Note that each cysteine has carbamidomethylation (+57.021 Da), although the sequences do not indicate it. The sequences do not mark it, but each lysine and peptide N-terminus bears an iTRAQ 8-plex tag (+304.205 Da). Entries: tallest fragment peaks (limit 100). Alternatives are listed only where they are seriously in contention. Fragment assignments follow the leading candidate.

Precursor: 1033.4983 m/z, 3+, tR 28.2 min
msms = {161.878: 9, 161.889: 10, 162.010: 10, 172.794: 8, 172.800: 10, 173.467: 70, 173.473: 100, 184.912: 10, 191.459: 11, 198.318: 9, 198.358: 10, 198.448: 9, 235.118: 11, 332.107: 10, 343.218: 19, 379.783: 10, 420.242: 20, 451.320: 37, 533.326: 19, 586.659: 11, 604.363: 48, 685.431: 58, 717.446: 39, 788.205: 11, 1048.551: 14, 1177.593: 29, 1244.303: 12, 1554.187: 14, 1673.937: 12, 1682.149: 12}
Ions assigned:
451.320 y1
685.431 y3
343.218 y3(2+)
420.242 b1
533.326 b2
604.363 b3
717.446 b4
1048.551 b7
1177.593 b8
235.118 int PH
332.107 int TDD
Ranking:
#1 DIAITDDEVMMDSDEGSGLDPHK | good, 90%
Formula: C115[13C]14H208N32[15N]2O49S2 | Calculated monoisotopic mass: 3097.4681 Da | Explained intensity: 47% | Backbone bonds with an ion: 8 of 22 | Source protein: Congo red hypersensitive protein 2 (UTR2, P32623) | Residues: 327-349 | Taxon: Saccharomyces cerevisiae | Observed mass: 3097.473 Da

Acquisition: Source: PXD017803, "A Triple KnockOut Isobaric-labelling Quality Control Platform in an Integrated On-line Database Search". The sample analysed here came from Saccharomyces cerevisiae. The study presents a quality control platform for isobaric-tag (TMTpro) quantification built on a Triple Knock-Out yeast digest standard, in which knockout channels reveal ratio compression from ion interference. Labelled standard digests are acquired with different acquisition methods to compare interference and instrument performance. The peptides come from proteins digested with trypsin. Spectra were acquired by HCD fragmentation.